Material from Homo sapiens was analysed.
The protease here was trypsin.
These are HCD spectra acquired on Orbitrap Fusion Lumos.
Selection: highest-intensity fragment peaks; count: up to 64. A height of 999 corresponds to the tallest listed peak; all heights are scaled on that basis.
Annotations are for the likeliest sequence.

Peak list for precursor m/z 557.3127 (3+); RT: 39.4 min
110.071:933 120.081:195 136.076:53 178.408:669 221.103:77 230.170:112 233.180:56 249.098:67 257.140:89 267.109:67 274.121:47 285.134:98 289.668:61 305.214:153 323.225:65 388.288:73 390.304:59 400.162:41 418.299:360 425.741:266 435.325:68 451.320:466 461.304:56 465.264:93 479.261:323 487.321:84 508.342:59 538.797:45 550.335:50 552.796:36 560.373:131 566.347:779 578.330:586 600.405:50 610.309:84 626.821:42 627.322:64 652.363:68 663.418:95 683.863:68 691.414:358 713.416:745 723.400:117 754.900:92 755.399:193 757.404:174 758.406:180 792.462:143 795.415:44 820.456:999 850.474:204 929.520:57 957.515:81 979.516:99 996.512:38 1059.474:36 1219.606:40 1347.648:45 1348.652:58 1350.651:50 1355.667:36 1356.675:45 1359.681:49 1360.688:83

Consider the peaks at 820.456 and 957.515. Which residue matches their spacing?
Delta = 137.059; match: histidine (H) (residue mass 137.059).

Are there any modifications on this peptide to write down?
Yes, it has a TMTpro tag on the N-terminus, carbamidomethylation on C2 and a TMTpro tag on K8.

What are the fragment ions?
110.071 is H immonium, 120.081 is F immonium, 249.098 is int. EH-H2O, 257.140 is int. HF-CO, 267.109 is int. EH, 274.121 is int. C[Carbamidomethyl]I, 285.134 is int. HF, 305.214 is intact tag, 390.304 is a1, 400.162 is int. HFD, 418.299 is b1, 425.741 is y4^2, 451.320 is y1, 479.261 is b5^2, 550.335 is a2, 552.796 is b6^2, 566.347 is y2, 578.330 is b2, 610.309 is b7^2, 626.821 is y7^2, 627.322 is y7^2 M+1, 663.418 is a3, 691.414 is b3, 713.416 is y3, 792.462 is a4, 820.456 is b4, 850.474 is y4, 929.520 is a5, 957.515 is b5, 979.516 is y5, 1219.606 is b7

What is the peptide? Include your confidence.
[TMTpro]-LC[Carbamidomethyl]IEHFDK[TMTpro]
How sure: firm
Could also be: none found

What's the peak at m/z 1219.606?
The ion b7 gives the peak at m/z 1219.606; it corresponds to the first 7 residues (LCIEHFD), charge 1+.

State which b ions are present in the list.
b1, b2, b3, b4, b5, b6 and b7.

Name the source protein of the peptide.
Zinc transporter ZIP10 (SLC39A10, Q9ULF5), residues 375 to 382.